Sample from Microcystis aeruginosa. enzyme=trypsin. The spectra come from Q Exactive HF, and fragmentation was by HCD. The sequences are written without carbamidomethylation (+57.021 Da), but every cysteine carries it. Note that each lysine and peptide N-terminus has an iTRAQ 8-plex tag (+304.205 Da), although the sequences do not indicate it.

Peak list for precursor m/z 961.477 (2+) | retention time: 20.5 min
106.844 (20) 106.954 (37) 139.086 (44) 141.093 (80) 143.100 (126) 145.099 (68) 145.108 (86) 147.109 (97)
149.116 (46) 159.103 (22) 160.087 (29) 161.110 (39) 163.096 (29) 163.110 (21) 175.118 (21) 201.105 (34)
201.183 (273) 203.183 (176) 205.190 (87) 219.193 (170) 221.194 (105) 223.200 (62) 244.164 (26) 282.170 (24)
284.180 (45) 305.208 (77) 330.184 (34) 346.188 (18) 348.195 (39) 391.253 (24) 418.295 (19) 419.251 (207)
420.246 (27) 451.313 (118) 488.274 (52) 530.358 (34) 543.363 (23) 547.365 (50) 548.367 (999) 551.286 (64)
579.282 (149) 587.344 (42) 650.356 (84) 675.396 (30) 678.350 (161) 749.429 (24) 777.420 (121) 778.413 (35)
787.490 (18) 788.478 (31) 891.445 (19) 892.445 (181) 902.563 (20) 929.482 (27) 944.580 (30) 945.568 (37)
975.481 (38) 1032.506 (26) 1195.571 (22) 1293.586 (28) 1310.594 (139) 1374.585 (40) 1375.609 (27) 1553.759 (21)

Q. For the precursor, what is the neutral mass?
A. Mass (neutral) 1920.939 Da, computed as (m/z − 1.00728) × 2.

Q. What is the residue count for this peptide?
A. The peptide is 11 residues long.

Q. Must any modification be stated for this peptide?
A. Yes. On the peptide: oxidation on M6.

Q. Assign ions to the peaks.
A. y1 +K 451.313; y2 +P 548.367; b1 +N 419.251; b2 +C 579.282; b3 +V 678.350; b4 +V 777.420; b5 +D 892.445; b9 1374.585; y2-H2O 530.358; b6-CH4SO 975.481; b7-CH4SO 1032.506; b8-CH4SO 1195.571; b9-CH4SO 1310.594; a1 391.253; a2 551.286; a3 650.356; precursor-CH4SO++ 929.482; intact tag 305.208

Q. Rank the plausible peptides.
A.
* NCVVDM[+15.9949]GYDPK	99%